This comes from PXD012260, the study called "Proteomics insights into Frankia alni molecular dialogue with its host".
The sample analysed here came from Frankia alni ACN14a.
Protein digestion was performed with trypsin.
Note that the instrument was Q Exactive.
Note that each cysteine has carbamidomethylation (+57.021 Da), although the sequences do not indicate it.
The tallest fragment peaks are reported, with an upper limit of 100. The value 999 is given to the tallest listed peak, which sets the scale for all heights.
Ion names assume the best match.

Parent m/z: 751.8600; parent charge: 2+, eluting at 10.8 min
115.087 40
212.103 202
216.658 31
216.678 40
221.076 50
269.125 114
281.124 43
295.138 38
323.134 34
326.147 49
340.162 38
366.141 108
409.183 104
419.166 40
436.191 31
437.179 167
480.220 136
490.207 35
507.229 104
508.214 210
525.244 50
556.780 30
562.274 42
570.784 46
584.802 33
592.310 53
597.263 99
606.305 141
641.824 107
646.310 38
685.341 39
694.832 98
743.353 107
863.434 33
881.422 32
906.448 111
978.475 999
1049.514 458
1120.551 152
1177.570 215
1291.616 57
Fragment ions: 221.076 y(2) +SD; 597.263 y(6); 881.422 y(8) +QR; 978.475 y(9) +P; 1049.514 y(10) +A; 1120.551 y(11) +A; 1177.570 y(12) +G; 1291.616 y(13) +N; 646.310 y(13)^2; 694.832 y(14)^2 +P; 212.103 b(3) +GGP; 326.147 b(4) +N; 525.244 b(7) +GAA; 906.448 b(10) +PQR; 570.784 b(12)^2 +PH; 606.305 b(13)^2 +A; 641.824 b(14)^2 +A; 685.341 b(15)^2 +S; 366.141 b(5)-NH3; 436.191 b(6)-H2O; 437.179 b(6)-NH3; 507.229 b(7)-H2O; 508.214 b(7)-NH3; 562.274 b(12)-NH3^2; 743.353 precursor-NH3^2; 269.125 internal GPN; 340.162 internal PNGA
Possible identities:
- GGPNGAAPQRPHAASD (0.99)
Molecular formula: C61H95N23O22; Bonds covered: 12 of 15; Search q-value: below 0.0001; Measured neutral mass: 1501.705 Da; Residues the ladder does not order: Q9-R10, P11-H12